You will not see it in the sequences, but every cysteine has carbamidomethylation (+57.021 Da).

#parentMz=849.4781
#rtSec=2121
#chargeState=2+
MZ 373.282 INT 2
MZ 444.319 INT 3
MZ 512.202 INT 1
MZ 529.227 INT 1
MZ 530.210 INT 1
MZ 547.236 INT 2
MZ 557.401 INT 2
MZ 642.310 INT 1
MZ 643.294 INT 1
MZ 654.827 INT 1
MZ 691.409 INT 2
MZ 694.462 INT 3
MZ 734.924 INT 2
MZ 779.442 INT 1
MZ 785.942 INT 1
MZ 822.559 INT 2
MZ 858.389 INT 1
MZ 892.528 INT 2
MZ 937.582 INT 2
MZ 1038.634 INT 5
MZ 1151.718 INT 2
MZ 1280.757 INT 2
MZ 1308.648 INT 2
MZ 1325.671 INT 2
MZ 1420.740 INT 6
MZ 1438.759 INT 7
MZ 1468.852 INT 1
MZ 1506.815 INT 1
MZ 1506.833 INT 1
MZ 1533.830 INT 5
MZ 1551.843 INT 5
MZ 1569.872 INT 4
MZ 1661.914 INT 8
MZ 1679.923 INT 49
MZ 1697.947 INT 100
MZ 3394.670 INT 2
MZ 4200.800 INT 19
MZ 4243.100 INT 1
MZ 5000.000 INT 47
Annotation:
y3 +LLK: 373.282
y4 +A: 444.319
y5 +I: 557.401
y6 +H: 694.462
y7 +K: 822.559
y8 +D: 937.582
y9 +T: 1038.634
y10 +L: 1151.718
y11 +E: 1280.757
y12^2+ +T: 691.409
y13 +S: 1468.852
y13^2+: 734.924
b5: 547.236
b12: 1325.671
b13 +L: 1438.759
b14 +L: 1551.843
b5-H2O: 529.227
b5-NH3: 530.210
b6-H2O: 642.310
b6-NH3: 643.294
b8-H2O: 858.389
b12-NH3: 1308.648
b12-NH3^2+: 654.827
b13-H2O: 1420.740
b14-H2O: 1533.830
precursor: 1697.947
Peptide matches:
* QTSTELTDKHIALLK | 99%
Calculated mass: 1696.9359 Da
Precursor mass error: +3.4 ppm
Intensity explained: 55%

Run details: Species of origin: Adineta vaga. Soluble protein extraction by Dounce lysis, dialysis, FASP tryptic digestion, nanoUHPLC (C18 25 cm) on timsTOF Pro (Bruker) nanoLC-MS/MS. Recorded for this sample: material: whole animal soluble protein extract. Digestion protease: trypsin. Acquired on timsTOF Pro.